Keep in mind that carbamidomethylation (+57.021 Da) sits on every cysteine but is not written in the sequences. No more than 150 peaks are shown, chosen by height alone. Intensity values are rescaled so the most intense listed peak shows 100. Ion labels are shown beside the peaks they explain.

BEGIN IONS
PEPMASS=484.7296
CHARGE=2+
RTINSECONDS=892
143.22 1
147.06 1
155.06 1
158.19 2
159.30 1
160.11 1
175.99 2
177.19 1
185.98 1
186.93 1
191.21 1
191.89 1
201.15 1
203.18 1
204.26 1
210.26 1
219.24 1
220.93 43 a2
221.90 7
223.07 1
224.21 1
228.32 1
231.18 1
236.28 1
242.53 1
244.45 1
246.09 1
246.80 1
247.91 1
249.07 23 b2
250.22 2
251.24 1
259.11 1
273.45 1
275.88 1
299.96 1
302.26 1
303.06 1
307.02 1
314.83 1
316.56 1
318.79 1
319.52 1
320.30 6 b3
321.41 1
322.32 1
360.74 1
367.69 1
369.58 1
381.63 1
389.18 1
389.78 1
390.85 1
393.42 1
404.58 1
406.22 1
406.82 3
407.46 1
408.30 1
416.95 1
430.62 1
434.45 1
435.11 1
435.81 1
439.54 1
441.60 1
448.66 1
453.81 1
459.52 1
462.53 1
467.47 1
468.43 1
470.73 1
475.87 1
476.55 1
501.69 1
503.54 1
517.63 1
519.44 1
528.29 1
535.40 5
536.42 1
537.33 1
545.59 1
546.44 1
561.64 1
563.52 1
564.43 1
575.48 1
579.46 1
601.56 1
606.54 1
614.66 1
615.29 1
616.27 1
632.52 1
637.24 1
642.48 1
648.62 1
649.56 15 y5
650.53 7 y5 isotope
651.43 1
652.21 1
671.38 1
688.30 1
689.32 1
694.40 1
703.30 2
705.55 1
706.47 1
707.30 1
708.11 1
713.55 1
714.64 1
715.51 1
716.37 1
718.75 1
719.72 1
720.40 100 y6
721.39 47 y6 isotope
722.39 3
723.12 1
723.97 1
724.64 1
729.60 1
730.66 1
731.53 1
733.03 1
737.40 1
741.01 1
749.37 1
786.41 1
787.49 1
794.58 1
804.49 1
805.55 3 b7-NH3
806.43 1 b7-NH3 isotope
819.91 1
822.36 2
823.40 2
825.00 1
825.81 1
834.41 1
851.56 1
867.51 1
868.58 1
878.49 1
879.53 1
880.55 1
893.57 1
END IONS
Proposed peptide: TFANECVK
Chance of being right: 0.99
Modified residues: only the fixed ones; Precursor error: +1.4 ppm; Explained intensity: 77%; Cleavages seen: 2 of 7; From protein: Protease inhibitor (sti1, P61153); Species: Streptomyces lividans; Precursor neutral mass: 967.445 Da; Residues whose order the peaks leave open: T1-F2, N4-K8

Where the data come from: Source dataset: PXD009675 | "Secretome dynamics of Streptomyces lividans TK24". The sample is from Streptomyces lividans TK24. Peptides were produced with trypsin as the protease. Note that fragmentation was by CID. Fragment m/z values are accurate only to about 0.5.